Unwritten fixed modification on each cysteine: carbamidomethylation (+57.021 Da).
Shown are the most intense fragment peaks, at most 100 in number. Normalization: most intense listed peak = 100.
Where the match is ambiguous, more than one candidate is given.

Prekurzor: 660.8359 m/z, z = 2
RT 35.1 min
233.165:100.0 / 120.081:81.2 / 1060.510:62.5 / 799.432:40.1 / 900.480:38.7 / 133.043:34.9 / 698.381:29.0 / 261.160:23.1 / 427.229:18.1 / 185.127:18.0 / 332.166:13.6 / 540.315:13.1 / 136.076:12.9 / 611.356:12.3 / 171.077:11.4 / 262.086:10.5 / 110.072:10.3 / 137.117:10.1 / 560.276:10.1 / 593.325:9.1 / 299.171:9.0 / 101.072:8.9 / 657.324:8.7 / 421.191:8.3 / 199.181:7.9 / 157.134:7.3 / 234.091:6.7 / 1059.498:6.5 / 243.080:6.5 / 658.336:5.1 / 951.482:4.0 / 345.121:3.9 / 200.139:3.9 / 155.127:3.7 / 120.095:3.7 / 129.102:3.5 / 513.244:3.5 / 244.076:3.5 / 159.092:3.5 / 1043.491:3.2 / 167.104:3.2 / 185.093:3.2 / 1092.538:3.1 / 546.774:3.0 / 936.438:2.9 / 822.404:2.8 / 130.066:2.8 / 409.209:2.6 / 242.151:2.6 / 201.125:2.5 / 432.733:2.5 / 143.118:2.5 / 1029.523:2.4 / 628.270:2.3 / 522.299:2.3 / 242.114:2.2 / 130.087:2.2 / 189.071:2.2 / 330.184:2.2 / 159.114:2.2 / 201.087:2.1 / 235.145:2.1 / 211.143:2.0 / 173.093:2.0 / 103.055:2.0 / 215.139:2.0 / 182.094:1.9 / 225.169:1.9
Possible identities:
* FICTTSAIQNR[+10.0083]: very strong
Mass error: +3.1 ppm; Intensity explained: 71%; Bond coverage: 9 of 10; Order not fixed by the main ion series: F1-I2
Ions assigned: 101.07 = immonium Q; 120.08 = immonium F; 133.04 = immonium C(cam); 185.13 = y1; 233.17 = a2; 234.09 = internal CT-CO; 242.15 = internal IQ; 244.08 = internal CT-H2O; 261.16 = b2; 262.09 = internal CT; 299.17 = y2; 421.19 = b3; 427.23 = y3; 540.32 = y4; 611.36 = y5; 698.38 = y6; 799.43 = y7; 900.48 = y8; 1043.49 = y9-NH3; 1060.51 = y9

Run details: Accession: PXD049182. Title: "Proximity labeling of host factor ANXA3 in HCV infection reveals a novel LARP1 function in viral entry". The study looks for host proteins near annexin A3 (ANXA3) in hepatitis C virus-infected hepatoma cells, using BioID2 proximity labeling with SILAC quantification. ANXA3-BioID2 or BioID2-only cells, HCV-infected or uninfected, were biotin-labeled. Sample conditions: organism: Homo sapiens; hepatitis C virus; strain: Huh7.5; material: cell lysate streptavidin pull-down; extract: biotinylated proteins, streptavidin enrichment, in-gel trypsin digest. The digesting enzyme was trypsin. Instrument: Q Exactive (fragmentation by HCD).